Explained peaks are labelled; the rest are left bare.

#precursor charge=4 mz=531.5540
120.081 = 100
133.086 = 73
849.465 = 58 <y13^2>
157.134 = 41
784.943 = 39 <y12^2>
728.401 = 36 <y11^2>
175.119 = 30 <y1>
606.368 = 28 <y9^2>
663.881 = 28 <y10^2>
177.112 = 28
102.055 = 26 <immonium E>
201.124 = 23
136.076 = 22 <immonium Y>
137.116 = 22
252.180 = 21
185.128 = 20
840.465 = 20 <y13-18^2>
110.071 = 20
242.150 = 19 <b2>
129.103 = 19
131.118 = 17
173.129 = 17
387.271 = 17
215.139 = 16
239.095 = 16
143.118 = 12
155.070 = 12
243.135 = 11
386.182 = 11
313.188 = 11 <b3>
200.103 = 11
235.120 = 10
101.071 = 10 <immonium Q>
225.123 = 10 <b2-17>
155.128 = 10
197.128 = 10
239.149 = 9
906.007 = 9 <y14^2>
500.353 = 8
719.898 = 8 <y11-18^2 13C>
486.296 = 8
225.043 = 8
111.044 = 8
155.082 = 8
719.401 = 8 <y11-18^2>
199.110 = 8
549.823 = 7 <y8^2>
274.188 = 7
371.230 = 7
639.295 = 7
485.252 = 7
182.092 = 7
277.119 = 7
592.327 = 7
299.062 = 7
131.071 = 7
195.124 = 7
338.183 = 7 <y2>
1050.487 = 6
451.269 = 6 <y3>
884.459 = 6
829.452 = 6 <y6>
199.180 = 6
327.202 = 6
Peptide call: IQAIELEDLLRYSKLYR
P(correct): 0.99
Other candidates: none
Mods: none
Explained intensity: 36%
Taxon: Homo sapiens
Measured neutral mass: 2122.187 Da
Residues the ladder does not order: I1-Q2, L10-R11, Y12-K14

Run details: The sample material stems from Homo sapiens. The sample: material: breast tumour tissue (FFPE) spiked with super-SILAC mix. Protein cleavage by trypsin. Tandem mass spectra were obtained by HCD.